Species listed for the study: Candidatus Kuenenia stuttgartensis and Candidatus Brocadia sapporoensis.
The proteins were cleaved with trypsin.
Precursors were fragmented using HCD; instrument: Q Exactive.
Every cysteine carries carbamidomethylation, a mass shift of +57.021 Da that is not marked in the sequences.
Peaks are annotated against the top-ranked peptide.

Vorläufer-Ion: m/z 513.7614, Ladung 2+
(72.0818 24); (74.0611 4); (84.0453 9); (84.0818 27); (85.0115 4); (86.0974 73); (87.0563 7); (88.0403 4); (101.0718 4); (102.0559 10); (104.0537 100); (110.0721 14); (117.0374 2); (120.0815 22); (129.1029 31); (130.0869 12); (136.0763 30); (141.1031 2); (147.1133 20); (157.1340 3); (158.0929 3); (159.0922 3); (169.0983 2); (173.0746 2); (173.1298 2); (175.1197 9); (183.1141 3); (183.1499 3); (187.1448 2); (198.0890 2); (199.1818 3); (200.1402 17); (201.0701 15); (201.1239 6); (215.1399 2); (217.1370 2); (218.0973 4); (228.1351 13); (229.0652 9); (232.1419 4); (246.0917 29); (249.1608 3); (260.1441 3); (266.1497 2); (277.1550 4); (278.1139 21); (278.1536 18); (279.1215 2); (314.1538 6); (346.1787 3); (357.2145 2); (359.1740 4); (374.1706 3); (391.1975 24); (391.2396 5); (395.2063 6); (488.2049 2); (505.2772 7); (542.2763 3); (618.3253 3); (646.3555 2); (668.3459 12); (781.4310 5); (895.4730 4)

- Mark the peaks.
  147.1133,y1 +K
278.1536,y2 +M
391.2396,y3 +I
505.2772,y4 +N
668.3459,y5 +Y
781.4310,y6 +I
895.4730,y7 +N
246.0917,b2 +MN
359.1740,b3 +I
129.1029,y1-H2O
130.0869,y1-NH3
260.1441,y2-H2O
229.0652,b2-NH3
218.0973,a2
200.1402,int NI-CO
228.1351,int NI
249.1608,int IY-CO
277.1550,int IY
278.1139,int YN
391.1975,int NIY
84.0818,Imm-K-NH3
86.0974,Imm-L/I
87.0563,Imm-N
104.0537,Imm-M
136.0763,Imm-Y

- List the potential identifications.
  MNIYNIMK [0.99]

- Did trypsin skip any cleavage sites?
  No, none.